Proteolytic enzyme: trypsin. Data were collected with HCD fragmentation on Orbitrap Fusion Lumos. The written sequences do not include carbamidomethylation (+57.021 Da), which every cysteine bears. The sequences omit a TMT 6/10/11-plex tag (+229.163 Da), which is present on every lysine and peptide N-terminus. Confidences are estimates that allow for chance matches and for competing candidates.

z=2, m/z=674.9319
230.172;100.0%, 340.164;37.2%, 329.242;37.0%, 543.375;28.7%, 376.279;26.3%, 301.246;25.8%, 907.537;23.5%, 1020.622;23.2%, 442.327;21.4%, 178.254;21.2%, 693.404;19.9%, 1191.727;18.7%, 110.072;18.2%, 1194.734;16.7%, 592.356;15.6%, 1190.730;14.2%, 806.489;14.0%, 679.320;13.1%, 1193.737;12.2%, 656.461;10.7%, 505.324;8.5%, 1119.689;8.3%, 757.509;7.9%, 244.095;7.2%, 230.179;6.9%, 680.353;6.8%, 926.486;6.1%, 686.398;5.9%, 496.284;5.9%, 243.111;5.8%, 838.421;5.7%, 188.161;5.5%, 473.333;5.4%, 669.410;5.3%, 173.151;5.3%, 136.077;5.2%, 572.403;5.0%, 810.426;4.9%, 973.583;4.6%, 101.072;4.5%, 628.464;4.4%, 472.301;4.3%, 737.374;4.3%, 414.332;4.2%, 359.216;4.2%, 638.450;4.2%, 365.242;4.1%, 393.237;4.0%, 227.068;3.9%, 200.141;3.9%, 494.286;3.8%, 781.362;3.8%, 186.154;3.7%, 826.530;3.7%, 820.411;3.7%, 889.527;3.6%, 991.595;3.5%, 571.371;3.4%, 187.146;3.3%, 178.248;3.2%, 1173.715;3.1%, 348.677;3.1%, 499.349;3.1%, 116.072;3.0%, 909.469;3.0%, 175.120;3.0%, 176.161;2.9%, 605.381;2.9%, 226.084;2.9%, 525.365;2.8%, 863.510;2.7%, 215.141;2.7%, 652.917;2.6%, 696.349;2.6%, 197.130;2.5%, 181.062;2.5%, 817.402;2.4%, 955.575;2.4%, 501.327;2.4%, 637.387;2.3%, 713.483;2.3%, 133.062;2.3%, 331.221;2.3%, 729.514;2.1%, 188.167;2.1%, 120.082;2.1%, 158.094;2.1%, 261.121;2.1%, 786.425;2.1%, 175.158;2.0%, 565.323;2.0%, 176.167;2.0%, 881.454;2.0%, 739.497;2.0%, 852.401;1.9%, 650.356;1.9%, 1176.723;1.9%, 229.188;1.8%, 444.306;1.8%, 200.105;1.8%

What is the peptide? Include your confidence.
VITLTSEK (confidence 0.99)

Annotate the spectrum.
376.279 y(1) | 505.324 y(2) | 592.356 y(3) | 693.404 y(4) | 806.489 y(5) | 907.537 y(6) | 1020.622 y(7) | 329.242 b(1) | 442.327 b(2) | 543.375 b(3) | 656.461 b(4) | 757.509 b(5) | 973.583 b(7) | 889.527 y(6)-H2O | 525.365 b(3)-H2O | 638.450 b(4)-H2O | 739.497 b(5)-H2O | 826.530 b(6)-H2O | 955.575 b(7)-H2O | 301.246 a(1) | 414.332 a(2) | 628.464 a(4) | 729.514 a(5) | 230.172 tag ion

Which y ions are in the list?
y1, y2, y3, y4, y5, y6 and y7.

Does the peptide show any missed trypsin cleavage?
Zero.

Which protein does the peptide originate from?
4Fe-4S ferredoxin iron-sulfur binding domain protein (Dhaf_3746, B8FRK2), residues 62 to 69.